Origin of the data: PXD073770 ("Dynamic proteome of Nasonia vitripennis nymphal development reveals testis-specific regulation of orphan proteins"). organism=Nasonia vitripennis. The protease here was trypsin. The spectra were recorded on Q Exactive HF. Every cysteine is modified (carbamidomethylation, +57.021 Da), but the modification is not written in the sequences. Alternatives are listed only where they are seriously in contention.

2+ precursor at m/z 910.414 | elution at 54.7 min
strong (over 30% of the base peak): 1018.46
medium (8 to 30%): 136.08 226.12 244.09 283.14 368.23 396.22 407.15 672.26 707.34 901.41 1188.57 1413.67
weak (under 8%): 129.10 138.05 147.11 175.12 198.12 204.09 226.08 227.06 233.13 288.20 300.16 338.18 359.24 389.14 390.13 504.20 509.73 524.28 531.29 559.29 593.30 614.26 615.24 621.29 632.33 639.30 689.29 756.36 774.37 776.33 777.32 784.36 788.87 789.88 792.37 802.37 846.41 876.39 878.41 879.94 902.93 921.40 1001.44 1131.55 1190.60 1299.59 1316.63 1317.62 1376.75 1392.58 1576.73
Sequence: QDYPQGIPECGTDALR
Reliability: 99%
Alternative assignments: none in contention
Mods: only the fixed ones; Elemental formula: C76H118N22O28S; Monoisotopic mass: 1818.8207 Da; Explained intensity: 79%; Bonds covered: 12 of 15
Annotation: 136.08 is immonium Y; 175.12 is y1; 198.12 is PQ-CO internal; 226.08 is b2-H2O; 226.12 is PQ internal; 227.06 is b2-NH3; 244.09 is b2; 283.14 is PQG internal; 288.20 is y2; 359.24 is y3; 396.22 is PQGI internal; 407.15 is b3; 504.20 is b4; 509.73 is y9++; 614.26 is b5-H2O; 615.24 is b5-NH3; 632.33 is y6; 672.26 is b6-NH3; 689.29 is b6; 707.34 is y13++; 784.36 is b7-H2O; 788.87 is y14++; 792.37 is y7; 802.37 is b7; 901.41 is prec-H2O++; 921.40 is y8; 1001.44 is y9-NH3; 1018.46 is y9; 1131.55 is y10; 1188.57 is y11; 1299.59 is y12-NH3; 1316.63 is y12; 1317.62 is y12 M+1; 1413.67 is y13; 1576.73 is y14